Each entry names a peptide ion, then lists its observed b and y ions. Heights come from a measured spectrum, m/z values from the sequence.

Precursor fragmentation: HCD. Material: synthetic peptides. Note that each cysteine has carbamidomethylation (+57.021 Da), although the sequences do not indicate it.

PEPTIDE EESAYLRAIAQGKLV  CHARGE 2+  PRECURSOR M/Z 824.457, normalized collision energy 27
<pre>
[231.1703, 7] = y2
[259.0925, 5] = b2
[346.1245, 2] = b3
[359.2653, 6] = y3
[416.2867, 9] = y4
[580.2249, 3] = b5
[615.3824, 10] = y6
[645.3279, 2] = b12^2
[651.8983, 2] = y12^2
[695.4142, 9] = y13^2
[709.3754, 16] = b13^2
[728.4665, 2] = y7
[759.9355, 4] = y14^2
[765.9174, 100] = b14^2
[799.5036, 2] = y8
[849.4101, 4] = b7
[920.4472, 3] = b8
[955.6047, 3] = y9
[1033.5312, 25] = b9
[1068.6888, 5] = y10
[1104.5684, 19] = b10
[1232.6270, 25] = b11
[1289.6484, 15] = b12
[1417.7434, 5] = b13
</pre>

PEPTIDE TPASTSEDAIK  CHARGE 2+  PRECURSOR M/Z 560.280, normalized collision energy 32
<pre>
[147.1128, 83] = y1
[199.1077, 52] = b2
[260.1969, 9] = y2
[270.1448, 23] = b3
[331.2340, 14] = y3
[357.1768, 13] = b4
[509.7562, 100] = y10^2
[575.3035, 10] = y5
[662.3356, 32] = y6
[763.3832, 26] = y7
[850.4153, 65] = y8
[921.4524, 55] = y9
</pre>

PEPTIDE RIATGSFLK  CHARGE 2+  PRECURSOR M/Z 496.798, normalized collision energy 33
<pre>
[147.1128, 62] = y1
[260.1969, 26] = y2
[270.1924, 1] = b2
[293.6690, 2] = b6^2
[341.2296, 2] = b3
[367.2032, 1] = b7^2
[407.2653, 4] = y3
[423.7452, 1] = b8^2
[442.2773, 2] = b4
[494.2973, 1] = y4
[499.2987, 8] = b5
[551.3188, 2] = y5
[586.3307, 57] = b6
[652.3665, 2] = y6
[723.4036, 3] = y7
[733.3992, 100] = b7
[836.4876, 2] = y8
[846.4832, 36] = b8
</pre>

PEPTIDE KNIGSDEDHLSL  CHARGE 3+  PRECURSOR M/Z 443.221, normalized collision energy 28
<pre>
[110.0706, 14] = immonium H
[132.1019, 100] = y1
[219.1339, 18] = y2
[243.1452, 6] = b2
[356.2292, 15] = b3
[413.2507, 17] = b4
[498.7227, 50] = b9^2
[500.2827, 13] = b5
[555.2647, 36] = b10^2
[584.3038, 13] = y5
[615.3097, 25] = b6
[713.3464, 9] = y6
[828.3734, 8] = y7
[859.3792, 10] = b8
</pre>

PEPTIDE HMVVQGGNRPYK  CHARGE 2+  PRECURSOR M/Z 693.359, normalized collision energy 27
<pre>
[269.1067, 89] = b2
[368.1751, 39] = b3
[467.2435, 27] = b4
[624.8295, 42] = y11^2
[791.4158, 41] = y7
[919.4744, 48] = y8
[1018.5428, 47] = y9
[1117.6113, 100] = y10
[1248.6517, 26] = y11
</pre>

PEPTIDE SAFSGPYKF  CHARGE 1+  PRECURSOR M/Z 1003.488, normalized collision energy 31
<pre>
[294.1812, 100] = y2
[554.2973, 93] = y4
[611.3188, 92] = y5
[698.3508, 72] = y6
[710.3144, 26] = b7
[845.4192, 41] = y7
</pre>

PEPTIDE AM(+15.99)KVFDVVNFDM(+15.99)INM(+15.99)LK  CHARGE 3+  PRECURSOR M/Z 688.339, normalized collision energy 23
<pre>
[147.1128, 43] = y1
[404.2071, 23] = b7^2
[448.7144, 16] = y7^2
[453.7413, 19] = b8^2
[510.7628, 43] = b9^2
[521.2752, 48] = y4
[522.2487, 56] = y8^2
[579.2701, 74] = y9^2
[584.2970, 16] = b10^2
[593.3116, 16] = b5
[634.3593, 36] = y5
[781.3947, 23] = y6
[807.4069, 100] = b7
[896.4216, 92] = y7
[906.4753, 69] = b8
[1020.5182, 43] = b9
[1043.4900, 24] = y8
[1157.5330, 56] = y9
</pre>

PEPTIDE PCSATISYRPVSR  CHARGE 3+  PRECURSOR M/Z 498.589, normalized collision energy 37
<pre>
[175.1190, 43] = y1
[258.0907, 10] = b2
[262.1510, 4] = y2
[345.1227, 4] = b3
[389.2219, 2] = y6^2
[432.7379, 5] = y7^2
[458.2722, 22] = y4
[489.2800, 5] = y8^2
[539.8038, 10] = y9^2
[575.3224, 23] = y10^2
[618.8384, 77] = y11^2
[698.8537, 100] = y12^2
[864.4686, 3] = y7
</pre>

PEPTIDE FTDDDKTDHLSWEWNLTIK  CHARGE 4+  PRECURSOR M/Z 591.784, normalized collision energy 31
<pre>
[147.1128, 48] = y1
[237.6679, 1] = y4^2
[249.1234, 47] = b2
[260.1969, 36] = y2
[359.1491, 1] = b9^3
[361.2445, 53] = y3
[364.1503, 6] = b3
[387.7291, 4] = y6^2
[425.8545, 2] = b11^3
[469.6905, 1] = b8^2
[474.3286, 50] = y4
[479.1772, 10] = b4
[487.8809, 1] = b12^3
[538.2200, 21] = b9^2
[545.2900, 1] = y8^2
[588.3715, 100] = y5
[594.2042, 5] = b5
[594.7620, 15] = b10^2
[638.2780, 31] = b11^2
[706.0043, 5] = y17^3
[722.2991, 23] = b6
[731.3177, 21] = b12^2
[739.6868, 8] = y18^3
[740.0078, 14] = b18^3
[774.4509, 66] = y6
[795.8390, 35] = b13^2
[821.9149, 4] = y13^2
[888.8787, 6] = b14^2
[903.4935, 18] = y7
[938.3738, 9] = b8
[945.9001, 6] = b15^2
[1075.4327, 7] = b9
[1089.5728, 9] = y8
[1176.6047, 12] = y9
[1188.5167, 7] = b10
[1275.5488, 5] = b11
</pre>

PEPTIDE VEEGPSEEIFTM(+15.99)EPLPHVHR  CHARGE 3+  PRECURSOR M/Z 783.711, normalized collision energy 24
<pre>
[175.1190, 6] = y1
[229.1183, 71] = b2
[312.1779, 8] = y2
[323.1826, 7] = y5^2
[358.1609, 13] = b3
[411.2463, 3] = y3
[415.1823, 9] = b4
[428.2510, 6] = y7^2
[492.7723, 1] = y8^2
[548.3052, 1] = y4
[566.2900, 3] = y9^2
[599.2672, 1] = b6
[616.8138, 11] = y10^2
[645.3580, 16] = y5
[690.3481, 28] = y11^2
[728.3098, 3] = b7
[746.8901, 23] = y12^2
[811.4114, 31] = y13^2
[855.4948, 12] = y7
[857.3523, 2] = b8
[875.9327, 13] = y14^2
[919.4487, 9] = y15^2
[967.9751, 57] = y16^2
[970.4364, 2] = b9
[984.5374, 3] = y8
[996.4858, 73] = y17^2
[1061.0071, 100] = y18^2
[1088.0068, 1] = b19^2
[1117.5048, 6] = b10
[1125.5284, 16] = y19^2
[1131.5728, 1] = y9
[1232.6205, 2] = y10
[1379.6888, 2] = y11
</pre>

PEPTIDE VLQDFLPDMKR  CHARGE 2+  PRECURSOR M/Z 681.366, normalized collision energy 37
<pre>
[175.1190, 47] = y1
[213.1598, 14] = b2
[303.2139, 5] = y2
[323.6707, 7] = y5^2
[341.2183, 3] = b3
[380.2127, 3] = y6^2
[434.2544, 46] = y3
[456.2453, 6] = b4
[549.2814, 9] = y4
[646.3341, 100] = y5
[759.4182, 28] = y6
[906.4866, 41] = y7
[1021.5135, 52] = y8
[1149.5721, 18] = y9
[1262.6561, 2] = y10
</pre>

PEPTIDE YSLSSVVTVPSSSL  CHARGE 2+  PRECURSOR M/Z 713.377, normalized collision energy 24
<pre>
[132.1019, 5] = y1
[219.1339, 6] = y2
[251.1026, 1] = b2
[306.1660, 2] = y3
[364.1867, 1] = b3
[393.1980, 1] = y4
[451.2187, 2] = b4
[490.2508, 100] = y5
[589.3192, 11] = y6
[637.3192, 3] = b6
[690.3668, 7] = y7
[736.3876, 4] = b7
[789.4352, 5] = y8
[837.4352, 3] = b8
[936.5037, 5] = b9
[1294.6525, 1] = b13
</pre>

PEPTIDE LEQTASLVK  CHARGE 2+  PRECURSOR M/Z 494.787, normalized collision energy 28
<pre>
[147.1128, 24] = y1
[243.1339, 72] = b2
[246.1812, 7] = y2
[359.2653, 5] = y3
[371.1925, 9] = b3
[373.7240, 16] = y7^2
[438.2453, 4] = y8^2
[446.2973, 10] = y4
[517.3344, 15] = y5
[618.3821, 40] = y6
[746.4407, 100] = y7
[875.4833, 30] = y8
</pre>

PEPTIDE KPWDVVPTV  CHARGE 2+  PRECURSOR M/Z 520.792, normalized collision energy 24
<pre>
[118.0863, 7] = y1
[219.1339, 3] = y2
[226.1550, 1] = b2
[313.6685, 1] = b5^2
[316.1867, 58] = y3
[363.2027, 1] = b6^2
[411.7291, 5] = b7^2
[412.2343, 3] = b3
[415.2551, 2] = y4
[462.2529, 5] = b8^2
[527.2612, 1] = b4
[626.3297, 5] = b5
[725.3981, 100] = b6
[815.4298, 1] = y7
[822.4509, 1] = b7
[923.4985, 14] = b8
</pre>